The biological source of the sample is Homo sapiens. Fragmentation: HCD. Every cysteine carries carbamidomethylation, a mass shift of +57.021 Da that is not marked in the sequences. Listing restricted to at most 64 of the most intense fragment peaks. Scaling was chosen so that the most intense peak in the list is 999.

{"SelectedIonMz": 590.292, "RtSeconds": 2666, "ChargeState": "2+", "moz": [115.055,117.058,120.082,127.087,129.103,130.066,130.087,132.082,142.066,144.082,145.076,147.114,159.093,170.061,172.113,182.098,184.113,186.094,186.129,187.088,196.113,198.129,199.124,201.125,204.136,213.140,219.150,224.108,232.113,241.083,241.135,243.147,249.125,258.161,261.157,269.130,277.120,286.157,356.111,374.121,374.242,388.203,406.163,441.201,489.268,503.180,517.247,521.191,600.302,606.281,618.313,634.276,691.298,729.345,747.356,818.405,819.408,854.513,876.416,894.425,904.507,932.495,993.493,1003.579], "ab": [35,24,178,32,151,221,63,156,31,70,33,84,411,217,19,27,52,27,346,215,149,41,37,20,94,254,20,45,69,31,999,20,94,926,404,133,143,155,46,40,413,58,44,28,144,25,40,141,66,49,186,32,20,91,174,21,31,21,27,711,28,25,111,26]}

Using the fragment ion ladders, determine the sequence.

Given a precursor m/z of 590.292 and a charge of 2+, the neutral mass equals 1178.569 Da.

The y ladder begins at 19.018 (water plus a proton) and is read from the C-terminus:
y1 147.114: +128.096 = K
y2 204.136: +57.022 = G
y3 261.157: +57.021 = G
y4 374.242: +113.085 = L/I
y5 489.268: +115.026 = D
y6 618.313: +129.045 = E
y7 747.356: +129.043 = E
y8 894.425: +147.069 = F
y9 993.493: +99.068 = V
Remainder from the last y ion to MH+: 186.08 = W

The match is the peptide WVFEEDIGGK. Its calculated mass is 1178.561 Da. Caveat: nothing in these steps tells L from I.

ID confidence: 0.99
Peak labels: {"F immonium": 120.082, "y1-H2O": 129.103, "y1-NH3": 130.087, "y1": 147.114, "W immonium": 159.093, "y2": 204.136, "y3-H2O": 243.147, "FE-CO internal": 249.125, "a2": 258.161, "y3": 261.157, "FE internal": 277.120, "b2": 286.157, "EED-H2O internal": 356.111, "EED internal": 374.121, "y4": 374.242, "FEE internal": 406.163, "y5": 489.268, "FEED internal": 521.191, "y6-H2O": 600.302, "y6": 618.313, "y7-H2O": 729.345, "y7": 747.356, "y8-H2O": 876.416, "y8": 894.425, "y9": 993.493}